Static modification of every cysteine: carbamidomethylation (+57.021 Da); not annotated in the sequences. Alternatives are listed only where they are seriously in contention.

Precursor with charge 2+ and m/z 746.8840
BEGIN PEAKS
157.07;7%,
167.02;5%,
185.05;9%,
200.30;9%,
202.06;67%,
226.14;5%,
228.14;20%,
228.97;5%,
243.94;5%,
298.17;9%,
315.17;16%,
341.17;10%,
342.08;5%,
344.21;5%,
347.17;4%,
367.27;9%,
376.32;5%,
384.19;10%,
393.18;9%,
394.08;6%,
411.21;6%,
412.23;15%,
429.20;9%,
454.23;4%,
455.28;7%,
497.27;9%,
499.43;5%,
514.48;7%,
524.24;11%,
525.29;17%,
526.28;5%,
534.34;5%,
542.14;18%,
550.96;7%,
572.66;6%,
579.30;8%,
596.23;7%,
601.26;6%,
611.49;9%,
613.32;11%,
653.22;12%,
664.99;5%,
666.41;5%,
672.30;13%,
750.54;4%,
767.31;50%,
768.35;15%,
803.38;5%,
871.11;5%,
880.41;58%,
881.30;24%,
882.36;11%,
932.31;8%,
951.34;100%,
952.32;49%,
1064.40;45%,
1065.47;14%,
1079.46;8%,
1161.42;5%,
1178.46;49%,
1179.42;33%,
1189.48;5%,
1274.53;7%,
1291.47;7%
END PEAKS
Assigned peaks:
393.18,y3 +FAR
653.22,y5 +EM
767.31,y6 +N
384.19,y6^2
880.41,y7 +I
951.34,y8 +A
1064.40,y9 +L
1178.46,y10 +N
202.06,b2 +SN
315.17,b3 +L
429.20,b4 +N
542.14,b5 +L
613.32,b6 +A
157.07,y1-18
228.14,y2-18
1274.53,y11-17
185.05,b2-17
298.17,b3-17
411.21,b4-18
412.23,b4-17
525.29,b5-17
596.23,b6-17
524.24,y4 or b5-18
526.28,b5-17 iso1
768.35,y6 iso1
881.30,y7 iso1
952.32,y8 iso1
1065.47,y9 iso1
1179.42,y10 iso1
Top hit: SNLNLAINEMFAR
Probability: 99%
Mods: none
Precursor mass error: +2.0 ppm
Explained intensity: 76%
Backbone bonds with an ion: 8 of 12
Species: Filifactor alocis
Measured neutral mass: 1491.753 Da

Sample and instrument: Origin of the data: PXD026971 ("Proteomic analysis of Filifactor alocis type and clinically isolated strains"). Sample species: Filifactor alocis. The sample: material: cells; medium: fastidious anaerobe agar; time: 3 days; extract: tryptic digest (PreOmics iST). Proteins were digested with trypsin. Acquired on Orbitrap Fusion with HCD. Fragment tolerance: 0.5 m/z.